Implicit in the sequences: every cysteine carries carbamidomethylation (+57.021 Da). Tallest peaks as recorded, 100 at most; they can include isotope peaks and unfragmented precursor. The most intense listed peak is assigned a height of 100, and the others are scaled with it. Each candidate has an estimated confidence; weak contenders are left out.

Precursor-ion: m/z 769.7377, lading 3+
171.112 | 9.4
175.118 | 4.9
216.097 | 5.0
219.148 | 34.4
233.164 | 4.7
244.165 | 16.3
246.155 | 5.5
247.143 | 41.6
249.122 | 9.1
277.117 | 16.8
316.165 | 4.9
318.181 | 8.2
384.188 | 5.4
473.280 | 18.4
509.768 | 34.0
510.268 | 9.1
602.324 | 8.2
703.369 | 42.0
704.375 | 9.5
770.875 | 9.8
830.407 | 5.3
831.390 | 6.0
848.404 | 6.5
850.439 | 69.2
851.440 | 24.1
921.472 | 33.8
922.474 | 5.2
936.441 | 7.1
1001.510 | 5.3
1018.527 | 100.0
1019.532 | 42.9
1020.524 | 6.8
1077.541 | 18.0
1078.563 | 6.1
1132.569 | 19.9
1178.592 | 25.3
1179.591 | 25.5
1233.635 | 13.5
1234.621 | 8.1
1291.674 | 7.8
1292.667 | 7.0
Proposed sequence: AVFESLNSILTNPAFTENIAR
Assignment confidence: 99%
Modified residues: none
Chemical formula: C103H163N27O33
Monoisotopic mass: 2306.1907 Da
Error: +0.3 ppm
Cleavages seen: 12 of 20
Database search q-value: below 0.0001
From protein: TOG domain-containing protein (NEZAVI_LOCUS11281, A0A9P0HI52)
Residues: 28-48
Species: Nezara viridula
Order not shown by the fragments: A1-V2, E4-S8, I9-T11, N18-I19
Identified fragments: 171.112 (b2), 175.118 (y1), 216.097 (internal TN), 219.148 (internal VF-CO), 246.155 (y2), 247.143 (internal VF), 249.122 (internal FT), 277.117 (internal FE), 316.165 (internal PAF), 318.181 (b3), 384.188 (internal TNPA), 473.280 (y4), 509.768 (y9²⁺), 510.268 (y9²⁺ iso1), 602.324 (y5), 703.369 (y6), 704.375 (y6 iso1), 830.407 (b8-H2O), 831.390 (b8-NH3), 848.404 (b8), 850.439 (y7), 851.440 (y7 iso1), 921.472 (y8), 922.474 (y8 iso1), 1001.510 (y9-NH3), 1018.527 (y9), 1019.532 (y9 iso1), 1132.569 (y10)

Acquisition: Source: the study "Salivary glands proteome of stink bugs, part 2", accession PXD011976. organism=Nezara viridula. Protease: trypsin. The mass spectrometer was Q Exactive Plus.